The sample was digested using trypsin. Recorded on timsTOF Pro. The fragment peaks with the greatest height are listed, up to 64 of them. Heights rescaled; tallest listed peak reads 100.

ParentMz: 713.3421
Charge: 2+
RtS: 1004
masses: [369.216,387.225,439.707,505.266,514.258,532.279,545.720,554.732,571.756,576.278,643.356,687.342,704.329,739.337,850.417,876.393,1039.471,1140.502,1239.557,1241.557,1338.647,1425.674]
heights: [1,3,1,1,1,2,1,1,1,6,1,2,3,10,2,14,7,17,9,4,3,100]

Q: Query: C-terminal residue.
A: Arginine [R].

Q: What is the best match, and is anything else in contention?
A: SVVTYHYGQSER
Confidence in the match: high

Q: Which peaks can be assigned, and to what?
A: b4-H2O = 369.22; b4 = 387.23; b5-H2O = 532.28; y5 = 576.28; b6 = 687.34; p-H2O²⁺ = 704.33; y6 = 739.34; b7 = 850.42; y7 = 876.39; y8 = 1039.47; y9 = 1140.50; y10 = 1239.56; y11 = 1338.65; p = 1425.67

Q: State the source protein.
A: Lysophospholipase, alpha-beta hydrolase superfamily (SAMN05444388_115113, A0A1M5V390), residues 73 to 84.

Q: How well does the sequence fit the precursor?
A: The expected m/z is 713.3415, making the error +0.8 ppm.

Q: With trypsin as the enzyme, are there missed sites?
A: No missed sites.

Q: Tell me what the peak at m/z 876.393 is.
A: Ion: y7. m/z: 876.393. Corresponds to the last 7 residues (HYGQSER), charge 1+.